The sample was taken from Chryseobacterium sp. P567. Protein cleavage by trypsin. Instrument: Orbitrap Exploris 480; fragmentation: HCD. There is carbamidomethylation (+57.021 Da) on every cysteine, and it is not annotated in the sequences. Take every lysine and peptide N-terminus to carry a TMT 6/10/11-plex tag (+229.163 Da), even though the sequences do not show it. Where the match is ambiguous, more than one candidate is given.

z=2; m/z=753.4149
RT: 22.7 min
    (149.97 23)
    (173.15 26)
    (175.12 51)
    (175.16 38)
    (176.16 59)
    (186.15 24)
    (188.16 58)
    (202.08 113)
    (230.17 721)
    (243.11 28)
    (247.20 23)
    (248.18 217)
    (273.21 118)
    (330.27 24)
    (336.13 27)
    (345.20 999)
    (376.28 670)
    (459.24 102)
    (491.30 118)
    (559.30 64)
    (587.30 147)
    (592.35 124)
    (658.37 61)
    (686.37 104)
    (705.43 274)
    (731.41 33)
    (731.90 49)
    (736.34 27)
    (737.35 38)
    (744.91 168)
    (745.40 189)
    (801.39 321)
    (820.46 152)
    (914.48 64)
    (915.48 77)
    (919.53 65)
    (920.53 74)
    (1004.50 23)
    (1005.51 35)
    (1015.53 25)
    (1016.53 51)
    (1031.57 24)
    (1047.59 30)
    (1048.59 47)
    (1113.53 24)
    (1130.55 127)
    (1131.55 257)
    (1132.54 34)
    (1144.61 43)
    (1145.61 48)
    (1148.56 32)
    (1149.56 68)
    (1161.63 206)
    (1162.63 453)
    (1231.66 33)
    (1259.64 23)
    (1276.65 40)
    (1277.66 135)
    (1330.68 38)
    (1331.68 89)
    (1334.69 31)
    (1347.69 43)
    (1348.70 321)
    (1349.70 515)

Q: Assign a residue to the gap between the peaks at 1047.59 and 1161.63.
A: The two peaks differ by 114.04; this matches asparagine (N), residue mass 114.04.

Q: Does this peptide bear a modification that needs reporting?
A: Yes, this peptide carries deamidation on N1.

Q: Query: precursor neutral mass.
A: The expression (m/z − 1.00728) × 2 evaluates to 1504.815 Da.

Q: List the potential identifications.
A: N[Deamidated]NQVDLTDK
Match probability: 99%

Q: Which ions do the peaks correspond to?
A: tag ion at 230.17, internal NQ at 243.11, b1 at 345.20, y1 at 376.28, b2 at 459.24, y2 at 491.30, a3 at 559.30, b3 at 587.30, y3 at 592.35, a4 at 658.37, b4 at 686.37, y4 at 705.43, b5 at 801.39, y5 at 820.46, b6 at 914.48, y6 at 919.53, y6 iso1 at 920.53, b7 at 1015.53, y7 at 1047.59, b8-NH3 at 1113.53, b8 at 1130.55, y8-NH3 at 1144.61, y8-NH3 iso1 at 1145.61, y8 at 1161.63

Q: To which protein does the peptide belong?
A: Protein translocase subunit SecA (secA, A0A0N0ZUG3, Chryseobacterium indologenes), residues 426 to 434; the same sequence is also encoded elsewhere (other genes: 1).

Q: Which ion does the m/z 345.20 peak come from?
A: m/z 345.20 corresponds to b1, i.e. the first residue (N), charge 1+.

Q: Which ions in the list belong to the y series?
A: y1, y2, y3, y4, y5, y6, y7 and y8.

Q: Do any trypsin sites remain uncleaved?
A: No, none.